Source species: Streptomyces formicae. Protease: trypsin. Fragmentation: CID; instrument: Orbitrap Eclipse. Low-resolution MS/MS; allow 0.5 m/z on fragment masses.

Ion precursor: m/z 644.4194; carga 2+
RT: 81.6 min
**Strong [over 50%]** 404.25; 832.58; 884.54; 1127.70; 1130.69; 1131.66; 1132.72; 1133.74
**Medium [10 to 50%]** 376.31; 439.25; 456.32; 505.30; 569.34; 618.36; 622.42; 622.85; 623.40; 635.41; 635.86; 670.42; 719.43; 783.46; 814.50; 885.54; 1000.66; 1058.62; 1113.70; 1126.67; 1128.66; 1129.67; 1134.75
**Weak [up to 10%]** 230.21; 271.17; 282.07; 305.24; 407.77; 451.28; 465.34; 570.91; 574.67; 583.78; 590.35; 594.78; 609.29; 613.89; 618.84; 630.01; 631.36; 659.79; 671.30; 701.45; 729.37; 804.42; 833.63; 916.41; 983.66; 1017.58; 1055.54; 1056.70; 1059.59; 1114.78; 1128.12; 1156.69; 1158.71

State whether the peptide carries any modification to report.
Reportable modification: yes; a TMTpro tag on the N-terminus.

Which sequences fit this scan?
- (tmtpro)-VTLTLPAIR: 99%

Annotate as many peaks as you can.
  271.17 y2-NH3
  376.31 a1
  404.25 b1
  439.25 y4-NH3
  456.32 y4
  505.30 b2
  569.34 y5
  590.35 a3
  618.36 b3
  635.41 p-H2O(2+)
  670.42 y6
  671.30 y6 iso1
  701.45 b4-H2O
  719.43 b4
  783.46 y7
  814.50 b5-H2O
  832.58 b5
  833.63 b5 iso1
  884.54 y8
  885.54 y8 iso1
  1000.66 b7
  1113.70 b8
  1114.78 b8 iso1

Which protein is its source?
6-phosphogluconolactonase (pgl, A0A291Q556), residues 188 to 196.